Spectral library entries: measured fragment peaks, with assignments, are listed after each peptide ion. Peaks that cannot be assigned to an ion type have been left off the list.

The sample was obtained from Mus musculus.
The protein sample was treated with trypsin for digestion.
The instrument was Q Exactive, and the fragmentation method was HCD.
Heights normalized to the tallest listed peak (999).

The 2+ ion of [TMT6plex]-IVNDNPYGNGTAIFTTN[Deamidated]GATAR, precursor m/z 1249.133
    (112.087,27) R-NH3 immonium
    (120.081,14) F immonium
    (136.076,36) Y immonium
    (145.097,13) int. TA-CO
    (158.092,47) y1-NH3+
    (173.092,33) int. TA
    (175.119,193) y1+
    (212.103,36) int. NP
    (229.130,49) y2-NH3+
    (230.077,13) int. ND
    (230.114,38) int. GTA
    (230.170,999) whole tag
    (246.156,17) y2+
    (315.260,310) a1+
    (318.145,11) int. PYG
    (327.130,13) int. DNP
    (330.178,30) y3-NH3+
    (343.254,514) b1+
    (347.204,14) y3+
    (414.328,67) a2+
    (432.189,13) int. NPYG
    (442.323,238) b2+
    (457.252,30) y5-H2O+
    (458.235,26) y5-NH3+
    (475.263,731) y5+
    (528.373,10) a3+
    (556.366,148) b3+
    (590.289,28) y6+
    (654.366,13) b4-NH3+
    (671.393,534) b4+
    (691.338,29) y7+
    (757.441,32) a5+
    (768.409,35) b5-NH3+
    (785.436,192) b5+
    (792.385,34) y8+
    (882.487,29) b6+
    (939.456,68) y9+
    (1045.554,13) b7+
    (1052.539,32) y10+
    (1123.570,12) y11+
    (1281.642,16) y13+
    (1452.702,32) y15+
    (1712.834,21) y17+
    (1826.858,16) y18+
ID confidence: very high, 99%

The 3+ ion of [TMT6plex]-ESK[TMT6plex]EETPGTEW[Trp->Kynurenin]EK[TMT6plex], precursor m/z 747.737
    (102.056,43) E immonium
    (155.082,50) int. PG
    (230.171,999) whole tag
    (238.118,20) int. TPG-H2O
    (256.130,28) int. TPG
    (331.218,121) a1+
    (359.213,139) b1+
    (376.276,478) y1+
    (385.171,19) int. ETPG
    (402.255,23) b3++
    (446.246,51) b2+
    (466.776,169) b4++
    (505.320,158) y2+
    (522.295,18) b5-H2O++
    (531.300,307) b5++
    (540.283,22) y7++
    (572.818,23) b6-H2O++
    (581.822,178) b6++
    (658.859,64) b8++
    (678.366,107) y3-NH3+
    (695.393,231) y3+
    (700.379,21) b9-H2O++
    (703.381,58) int. SK[TMT6plex]EE
    (741.727,20) p-H2O+++
    (773.903,20) b10++
    (806.422,24) y4-H2O+
    (824.432,68) y4+
    (868.939,40) b11++
    (869.441,50) b11++ iso1
    (932.548,25) b4+
    (941.991,47) y12++
    (982.505,95) y6+
    (1061.589,106) b5+
    (1079.559,175) y7+
    (1134.641,21) a6+
    (1162.628,48) b6+
ID confidence: high, 90%